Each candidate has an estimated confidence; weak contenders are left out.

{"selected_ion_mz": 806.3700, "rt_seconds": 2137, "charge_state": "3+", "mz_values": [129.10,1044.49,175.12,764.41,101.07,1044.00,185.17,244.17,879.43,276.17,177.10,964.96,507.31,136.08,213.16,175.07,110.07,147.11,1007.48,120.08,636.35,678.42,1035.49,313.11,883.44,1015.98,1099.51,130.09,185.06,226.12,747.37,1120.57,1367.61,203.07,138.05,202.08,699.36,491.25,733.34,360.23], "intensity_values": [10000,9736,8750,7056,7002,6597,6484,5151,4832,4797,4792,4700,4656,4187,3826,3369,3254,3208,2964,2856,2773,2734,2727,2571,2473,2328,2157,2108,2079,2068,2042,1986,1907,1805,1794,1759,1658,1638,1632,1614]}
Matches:
1. DSQGTYSSRDAELQDQEFGKR (near certain)
Modified residues: none
Chemical formula: C99H153N31O40
Monoisotopic mass: 2416.0891 Da
Cleavages seen: 12 of 20
Measured neutral mass: 2416.088 Da
Stretches of unproven order: D1-S2, G4-T5, S7-E12, G19-K20
Peak annotations: 101.07: Imm-Q, 120.08: Imm-F, 136.08: Imm-Y, 175.07: a2, 175.12: y1, 185.06: b2-H2O, 203.07: b2, 313.11: b3-H2O, 360.23: y3, 507.31: y4, 636.35: y5, 747.37: y6-NH3, 764.41: y6, 879.43: y7, 883.44: y15^2+, 964.96: y16^2+, 1007.48: y8, 1035.49: y18-NH3^2+, 1044.00: y18^2+, 1044.49: y18^2+ M+1, 1099.51: y19-NH3^2+, 1120.57: y9

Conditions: The analysed material came from Homo sapiens. Conditions of this sample: material: primary fibroblasts; treatment: untreated control; extract: cytoplasmic fraction; method: LC-MS/MS data-dependent, Q Exactive, label-free. Digestion enzyme: trypsin. The technique used to fragment the peptides was HCD.